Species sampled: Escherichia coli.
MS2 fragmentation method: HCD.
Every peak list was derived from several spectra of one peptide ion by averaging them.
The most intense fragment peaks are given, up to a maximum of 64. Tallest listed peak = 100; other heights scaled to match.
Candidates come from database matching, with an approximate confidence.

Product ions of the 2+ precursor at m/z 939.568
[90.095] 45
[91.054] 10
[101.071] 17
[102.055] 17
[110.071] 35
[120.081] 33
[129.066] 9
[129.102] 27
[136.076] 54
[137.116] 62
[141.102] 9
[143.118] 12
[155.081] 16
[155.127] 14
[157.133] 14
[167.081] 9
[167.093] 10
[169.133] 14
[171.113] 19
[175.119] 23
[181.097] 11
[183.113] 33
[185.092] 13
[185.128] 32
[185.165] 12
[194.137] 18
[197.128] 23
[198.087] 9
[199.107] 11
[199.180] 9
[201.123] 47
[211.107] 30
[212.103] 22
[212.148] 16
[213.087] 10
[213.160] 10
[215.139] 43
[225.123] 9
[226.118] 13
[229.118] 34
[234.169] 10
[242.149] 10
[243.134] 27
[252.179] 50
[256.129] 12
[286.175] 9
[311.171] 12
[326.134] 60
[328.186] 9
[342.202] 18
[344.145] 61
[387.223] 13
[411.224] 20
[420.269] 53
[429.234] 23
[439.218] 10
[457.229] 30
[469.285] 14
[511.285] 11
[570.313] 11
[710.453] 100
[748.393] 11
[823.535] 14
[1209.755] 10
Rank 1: EVDIIVTTALIPGK[+8.0142]PAPK[+8.0142] (near certain, 99%)
Mods: a heavy SILAC label on K14 and a heavy SILAC label on K18
Molecular formula: C74[13C]12H148N16[15N]4O25
Theoretical neutral mass: 1877.1208 Da
Share of listed intensity explained: 47%
Backbone bonds with an ion: 10 of 17
Order not shown by the fragments: E1-V2, T7-L10, P12-K14, P15-A16
Peak annotations:
[90.095] 45 ?
[91.054] 10 ?
[101.071] 17 ?
[102.055] 17 a1
[110.071] 35 ?
[120.081] 33 ?
[129.066] 9 ?
[129.102] 27 ?
[136.076] 54 ?
[137.116] 62 y1-H2O
[141.102] 9 ?
[143.118] 12 ?
[155.081] 16 ?
[155.127] 14 y1
[157.133] 14 ?
[167.081] 9 ?
[167.093] 10 ?
[169.133] 14 ?
[171.113] 19 ?
[175.119] 23 ?
[181.097] 11 ?
[183.113] 33 ?
[185.092] 13 ?
[185.128] 32 ?
[185.165] 12 ?
[194.137] 18 ?
[197.128] 23 ?
[198.087] 9 ?
[199.107] 11 ?
[199.180] 9 ?
[201.123] 47 a2
[211.107] 30 b2-H2O
[212.103] 22 ?
[212.148] 16 ?
[213.087] 10 ?
[213.160] 10 ?
[215.139] 43 ?
[225.123] 9 ?
[226.118] 13 ?
[229.118] 34 b2
[234.169] 10 y2-H2O
[242.149] 10 ?
[243.134] 27 ?
[252.179] 50 y2
[256.129] 12 ?
[286.175] 9 int(TAL)
[311.171] 12 ?
[326.134] 60 b3-H2O
[328.186] 9 int(VDI)
[342.202] 18 int(DII)
[344.145] 61 b3
[387.223] 13 int(TTAL)
[411.224] 20 ?
[420.269] 53 y4
[429.234] 23 a4
[439.218] 10 b4-H2O
[457.229] 30 b4
[469.285] 14 ?
[511.285] 11 ?
[570.313] 11 b5
[710.453] 100 y7
[748.393] 11 ?
[823.535] 14 y8
[1209.755] 10 y12